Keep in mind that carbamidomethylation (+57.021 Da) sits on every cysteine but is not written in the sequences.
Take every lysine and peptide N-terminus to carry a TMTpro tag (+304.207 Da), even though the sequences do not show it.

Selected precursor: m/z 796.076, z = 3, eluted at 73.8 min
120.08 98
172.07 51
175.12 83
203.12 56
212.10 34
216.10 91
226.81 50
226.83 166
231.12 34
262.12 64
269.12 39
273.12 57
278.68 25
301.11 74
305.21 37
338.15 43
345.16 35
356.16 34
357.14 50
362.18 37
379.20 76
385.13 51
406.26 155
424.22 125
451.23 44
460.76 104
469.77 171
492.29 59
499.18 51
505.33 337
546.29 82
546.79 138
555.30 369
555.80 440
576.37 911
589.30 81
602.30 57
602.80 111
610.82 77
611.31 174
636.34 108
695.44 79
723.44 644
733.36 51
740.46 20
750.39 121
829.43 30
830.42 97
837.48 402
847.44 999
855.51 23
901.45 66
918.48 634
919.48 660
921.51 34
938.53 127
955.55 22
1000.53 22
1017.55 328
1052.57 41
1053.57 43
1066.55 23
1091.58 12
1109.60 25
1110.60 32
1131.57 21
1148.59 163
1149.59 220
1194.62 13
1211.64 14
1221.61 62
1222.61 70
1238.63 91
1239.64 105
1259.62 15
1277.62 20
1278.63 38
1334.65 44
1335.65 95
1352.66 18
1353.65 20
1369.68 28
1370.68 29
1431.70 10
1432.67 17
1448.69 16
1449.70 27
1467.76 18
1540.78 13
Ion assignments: 175.12: y1, 379.20: y3, 492.29: y4, 636.34: y6, 750.39: y7, 847.44: y8, 424.22: y8^2, 918.48: y9, 1017.55: y10, 1148.59: y11, 1277.62: y12, 1334.65: y13, 1448.69: y14, 406.26: b1, 505.33: b2, 576.37: b3, 723.44: b4, 837.48: b5, 938.53: b6, 1052.57: b7, 1238.63: b9, 1369.68: b10, 362.18: y3-17, 733.36: y7-17, 829.43: y8-18, 830.42: y8-17, 901.45: y9-17, 451.23: y9-17^2, 1000.53: y10-17, 1259.62: y12-18, 921.51: b6-17, 1091.58: b8-18, 1221.61: b9-17, 1352.66: b10-17, 695.44: a4, 172.07: int(NG), 203.12: int(MV-28), 212.10: int(PN), 216.10: int(NT), 231.12: int(MV), 262.12: int(FN), 269.12: int(PNG), 273.12: int(TNG), 301.11: int(NGE), 356.16: int(PNGS), 120.08: imm F, 305.21: cleaved tag, 919.48: y9 isotope, 1053.57: b7 isotope, 1149.59: y11 isotope, 1222.61: b9-17 isotope, 1239.64: b9 isotope, 1353.65: b10-17 isotope, 1370.68: b10 isotope, 1449.70: y14 isotope
Best hit: TVAFNTNGEMVAPNGSIGFR - 99%
PTMs: only the fixed ones; Calculated mass: 2385.2072 Da; Matched intensity: 75%; Bonds covered: 17 of 19; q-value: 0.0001; Measured neutral mass: 2385.206 Da; Order not fixed by the main ion series: G15-S16, G18-F19

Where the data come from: Enzyme used for proteolysis: trypsin. Data acquired on Orbitrap Fusion Lumos.